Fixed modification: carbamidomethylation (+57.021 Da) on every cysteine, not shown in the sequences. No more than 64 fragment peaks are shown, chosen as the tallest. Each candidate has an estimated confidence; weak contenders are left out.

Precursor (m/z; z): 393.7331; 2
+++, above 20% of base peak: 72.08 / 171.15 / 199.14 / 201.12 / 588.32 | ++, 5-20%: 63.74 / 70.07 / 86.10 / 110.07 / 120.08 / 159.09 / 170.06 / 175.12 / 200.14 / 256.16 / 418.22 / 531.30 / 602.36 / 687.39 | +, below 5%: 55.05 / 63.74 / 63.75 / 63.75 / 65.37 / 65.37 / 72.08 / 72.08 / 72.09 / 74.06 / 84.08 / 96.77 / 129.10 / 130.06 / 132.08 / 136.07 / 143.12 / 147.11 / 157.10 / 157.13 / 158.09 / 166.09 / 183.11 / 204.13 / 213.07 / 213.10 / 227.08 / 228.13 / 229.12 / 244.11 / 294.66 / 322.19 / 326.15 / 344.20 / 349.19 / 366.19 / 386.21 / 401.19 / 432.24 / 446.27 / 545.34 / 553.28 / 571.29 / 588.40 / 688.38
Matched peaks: 175.12 [y1+], 418.22 [y3+], 531.30 [y4+], 588.32 [y5+], 294.66 [y5++], 687.39 [y6+], 344.20 [y6++], 199.14 [b2+], 256.16 [b3+], 158.09 [y1-NH3+], 401.19 [y3-NH3+], 571.29 [y5-NH3+], 171.15 [a2+], 129.10 [VG-CO internal], 157.10 [VG internal], 228.13 [GLG internal], 244.11 [GW internal], 72.08 [imm(V)], 86.10 [imm(L/I)], 159.09 [imm(W)]
First choice: VVGLGWR 99%
Precursor mass error: -4.0 ppm; Intensity explained: 68%; Backbone bonds with an ion: 5 of 6; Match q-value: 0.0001; Precursor neutral mass: 785.452 Da; Residues whose order the peaks leave open: G5-W6

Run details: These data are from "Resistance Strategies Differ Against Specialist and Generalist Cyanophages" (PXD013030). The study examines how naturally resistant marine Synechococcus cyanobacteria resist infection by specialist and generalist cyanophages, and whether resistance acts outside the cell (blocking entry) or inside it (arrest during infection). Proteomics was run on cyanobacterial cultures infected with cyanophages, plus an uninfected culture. Sample conditions: organism: Synechococcus; treatment: cyanophage infection. Peptides were produced with trypsin as the protease. The spectra come from Q Exactive, and fragmentation was by HCD.